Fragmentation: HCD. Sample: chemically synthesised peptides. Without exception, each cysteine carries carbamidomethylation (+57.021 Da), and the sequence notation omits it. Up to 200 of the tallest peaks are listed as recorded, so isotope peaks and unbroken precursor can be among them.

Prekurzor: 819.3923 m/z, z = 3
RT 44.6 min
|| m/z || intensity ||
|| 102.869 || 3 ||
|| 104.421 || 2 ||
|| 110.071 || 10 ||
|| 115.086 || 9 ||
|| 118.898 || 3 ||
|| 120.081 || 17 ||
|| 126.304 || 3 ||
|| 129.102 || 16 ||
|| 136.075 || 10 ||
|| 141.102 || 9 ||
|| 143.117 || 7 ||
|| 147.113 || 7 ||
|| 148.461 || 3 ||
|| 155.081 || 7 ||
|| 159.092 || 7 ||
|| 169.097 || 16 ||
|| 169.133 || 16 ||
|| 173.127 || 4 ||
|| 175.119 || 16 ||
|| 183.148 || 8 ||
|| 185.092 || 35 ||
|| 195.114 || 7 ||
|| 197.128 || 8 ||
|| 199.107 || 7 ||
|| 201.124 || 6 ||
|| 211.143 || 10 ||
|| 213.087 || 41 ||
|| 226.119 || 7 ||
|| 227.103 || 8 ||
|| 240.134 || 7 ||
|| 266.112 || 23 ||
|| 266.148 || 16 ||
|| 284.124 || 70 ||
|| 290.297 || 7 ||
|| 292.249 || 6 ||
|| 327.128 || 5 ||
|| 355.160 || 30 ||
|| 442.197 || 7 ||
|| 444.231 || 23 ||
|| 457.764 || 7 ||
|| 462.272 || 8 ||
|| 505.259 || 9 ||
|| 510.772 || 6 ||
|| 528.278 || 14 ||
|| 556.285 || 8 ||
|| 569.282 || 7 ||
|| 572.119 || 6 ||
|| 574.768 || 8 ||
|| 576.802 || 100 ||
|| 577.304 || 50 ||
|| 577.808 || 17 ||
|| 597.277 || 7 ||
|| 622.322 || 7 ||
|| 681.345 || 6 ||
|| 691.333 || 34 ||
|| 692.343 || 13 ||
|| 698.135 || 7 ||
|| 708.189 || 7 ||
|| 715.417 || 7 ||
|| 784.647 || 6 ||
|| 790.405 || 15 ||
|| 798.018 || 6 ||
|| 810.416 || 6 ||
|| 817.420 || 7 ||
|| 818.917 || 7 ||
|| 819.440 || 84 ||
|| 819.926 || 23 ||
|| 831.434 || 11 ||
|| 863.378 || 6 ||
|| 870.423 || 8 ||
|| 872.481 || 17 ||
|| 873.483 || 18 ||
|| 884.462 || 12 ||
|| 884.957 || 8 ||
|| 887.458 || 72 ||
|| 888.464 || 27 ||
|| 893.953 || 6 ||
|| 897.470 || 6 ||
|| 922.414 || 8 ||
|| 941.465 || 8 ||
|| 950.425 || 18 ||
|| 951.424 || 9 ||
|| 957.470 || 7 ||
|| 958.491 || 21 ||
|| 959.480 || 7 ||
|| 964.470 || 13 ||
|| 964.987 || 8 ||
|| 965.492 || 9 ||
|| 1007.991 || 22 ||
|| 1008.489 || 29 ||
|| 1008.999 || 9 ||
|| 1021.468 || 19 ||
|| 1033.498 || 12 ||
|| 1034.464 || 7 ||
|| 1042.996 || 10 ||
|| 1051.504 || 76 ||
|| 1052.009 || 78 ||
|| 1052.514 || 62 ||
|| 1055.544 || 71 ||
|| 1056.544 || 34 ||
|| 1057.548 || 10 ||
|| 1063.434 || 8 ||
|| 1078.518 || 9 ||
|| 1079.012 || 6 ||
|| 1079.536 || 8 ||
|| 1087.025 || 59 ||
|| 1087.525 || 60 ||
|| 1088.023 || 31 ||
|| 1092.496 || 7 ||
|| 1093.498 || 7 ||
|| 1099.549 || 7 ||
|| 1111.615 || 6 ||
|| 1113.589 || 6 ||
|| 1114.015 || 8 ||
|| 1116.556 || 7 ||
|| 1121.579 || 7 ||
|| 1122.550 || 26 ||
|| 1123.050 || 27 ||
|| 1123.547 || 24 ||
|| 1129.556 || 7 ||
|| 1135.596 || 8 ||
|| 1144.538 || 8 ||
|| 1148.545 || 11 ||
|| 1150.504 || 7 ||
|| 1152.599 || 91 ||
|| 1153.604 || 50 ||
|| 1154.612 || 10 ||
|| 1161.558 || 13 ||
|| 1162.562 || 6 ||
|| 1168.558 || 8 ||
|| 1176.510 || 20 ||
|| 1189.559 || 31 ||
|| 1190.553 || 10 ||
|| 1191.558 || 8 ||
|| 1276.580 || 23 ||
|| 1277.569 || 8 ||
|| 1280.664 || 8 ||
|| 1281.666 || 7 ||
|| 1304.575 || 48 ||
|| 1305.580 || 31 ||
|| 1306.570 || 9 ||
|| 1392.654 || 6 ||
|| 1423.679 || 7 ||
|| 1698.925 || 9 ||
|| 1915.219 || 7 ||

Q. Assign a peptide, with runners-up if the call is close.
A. DPAASSCMRSLQPPAPVWGCLR (confidence 99%)

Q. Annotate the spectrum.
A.
  576.80 y10++
  1152.60 y10
  1052.01 y18++ isotope
  1051.50 y18++
  887.46 y7
  1055.54 y9
  284.12 b3
  1052.51 y18++ 2nd isotope
  1087.53 y19++ isotope
  1087.03 y19++
  1153.60 y10 isotope
  577.30 y10++ isotope
  1304.58 b12
  213.09 b2
  185.09 a2
  691.33 y5
  1056.54 y9 isotope
  1305.58 b12 isotope
  1088.02 y19++ 2nd isotope
  355.16 b4
  1008.49 y17++ isotope
  888.46 y7 isotope
  1123.05 y20++ isotope
  1122.55 y20++
  1123.55 y20++ 2nd isotope
  444.23 y7++
  266.11 b3-H2O
  1276.58 a12
  1007.99 y17++
  958.49 y8
  1176.51 b11
  577.81 y10++ 2nd isotope
  169.13 int. PV-CO
  169.10 int. PA
  266.15 int. PPA
  175.12 y1
  790.41 y6
  528.28 y9++
  964.47 y16++
  884.46 y15++
  1057.55 y9 2nd isotope
  1154.61 y10 2nd isotope
  1043.00 y18-NH3++
  1009.00 y17++ 2nd isotope
  1078.52 y19-NH3++
  505.26 y4
  141.10 int. PA-CO
  1280.66 y11
  197.13 int. PV
  870.42 y7-NH3
  941.47 y8-NH3
  1063.43 b10
  462.27 int. PPAPV
  884.96 y15++ isotope
  442.20 b5
  195.11 int. PP
  1281.67 y11 isotope
  226.12 int. QP
  159.09 imm. W
  240.13 int. PAA
  1079.01 y19-NH3++ isotope
  810.42 y14-NH3++
  201.12 int. SL
  173.13 int. SL-CO

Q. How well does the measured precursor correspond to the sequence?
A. The computed m/z is 819.3926; the error is therefore -0.3 ppm.